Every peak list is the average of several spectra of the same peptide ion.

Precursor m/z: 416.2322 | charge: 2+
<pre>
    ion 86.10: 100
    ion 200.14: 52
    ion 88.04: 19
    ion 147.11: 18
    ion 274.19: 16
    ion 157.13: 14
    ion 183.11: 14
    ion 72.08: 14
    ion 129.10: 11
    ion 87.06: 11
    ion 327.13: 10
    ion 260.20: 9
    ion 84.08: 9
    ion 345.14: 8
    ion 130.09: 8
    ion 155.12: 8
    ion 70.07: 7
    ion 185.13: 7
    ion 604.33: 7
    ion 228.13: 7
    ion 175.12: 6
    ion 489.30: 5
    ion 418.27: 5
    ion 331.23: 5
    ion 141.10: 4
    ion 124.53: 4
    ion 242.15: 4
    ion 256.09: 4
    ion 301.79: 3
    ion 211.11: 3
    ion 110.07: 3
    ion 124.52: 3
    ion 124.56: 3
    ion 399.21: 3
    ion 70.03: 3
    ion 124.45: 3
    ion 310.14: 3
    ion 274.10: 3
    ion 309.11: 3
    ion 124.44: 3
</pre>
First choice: NLDASAIK (confidence 99%)
Formula: C35H62N10O13; Monoisotopic mass: 830.4498 Da; Explained intensity: 72%; Taxon: Escherichia coli
Assignments: 84.08 -> Imm-K-NH3, 86.10 -> Imm-L/I, 87.06 -> a1, 88.04 -> Imm-D, 129.10 -> y1-H2O, 130.09 -> y1-NH3, 147.11 -> y1, 157.13 -> internal AI-CO, 185.13 -> internal AI, 200.14 -> a2, 211.11 -> b2-NH3, 228.13 -> b2, 256.09 -> internal DAS-H2O, 260.20 -> y2, 274.10 -> internal DAS, 331.23 -> y3, 345.14 -> internal DASA, 418.27 -> y4, 489.30 -> y5, 604.33 -> y6

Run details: The sample was prepared from Escherichia coli. Which fragmentation method? HCD.